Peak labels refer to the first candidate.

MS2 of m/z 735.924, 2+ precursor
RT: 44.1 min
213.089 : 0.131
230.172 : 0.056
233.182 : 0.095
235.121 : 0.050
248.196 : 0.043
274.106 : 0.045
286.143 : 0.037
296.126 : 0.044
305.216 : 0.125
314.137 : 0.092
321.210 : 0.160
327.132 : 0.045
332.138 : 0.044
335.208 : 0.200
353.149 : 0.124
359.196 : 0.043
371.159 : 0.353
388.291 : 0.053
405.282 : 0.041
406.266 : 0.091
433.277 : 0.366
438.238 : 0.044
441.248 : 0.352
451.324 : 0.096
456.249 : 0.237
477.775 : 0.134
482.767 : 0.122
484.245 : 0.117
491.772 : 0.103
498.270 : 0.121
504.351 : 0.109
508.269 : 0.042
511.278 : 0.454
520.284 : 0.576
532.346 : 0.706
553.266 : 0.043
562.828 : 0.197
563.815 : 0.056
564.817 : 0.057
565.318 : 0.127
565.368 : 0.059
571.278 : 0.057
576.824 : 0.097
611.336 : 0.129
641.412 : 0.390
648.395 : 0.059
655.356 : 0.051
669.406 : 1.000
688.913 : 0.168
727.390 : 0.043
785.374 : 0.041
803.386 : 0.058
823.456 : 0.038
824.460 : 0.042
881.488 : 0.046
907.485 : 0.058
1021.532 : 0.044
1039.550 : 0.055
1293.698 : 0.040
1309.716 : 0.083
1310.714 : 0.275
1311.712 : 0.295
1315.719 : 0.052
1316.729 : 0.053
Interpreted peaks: y1 = 451.324; y2 = 565.368; y4 = 823.456; b1 = 406.266; b3 = 648.395; intact tag = 305.216
Match: (+304.21)-TIEEENK(+304.21)
Chance of being right: 0.90
Alternative assignments: none found
Modifications: a TMTpro tag on the N-terminus and a TMTpro tag on K7 | Calculated mass: 1469.8223 Da | Explained intensity: 5% | Bonds covered: 4 of 6 | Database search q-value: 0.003

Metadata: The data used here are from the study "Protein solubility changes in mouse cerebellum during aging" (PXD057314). The sample material stems from Mus musculus. The sample: run type: fraction series; material: cerebellum; fraction: 42. For digestion, trypsin was used. How were the spectra acquired? On Orbitrap Exploris 480, using HCD.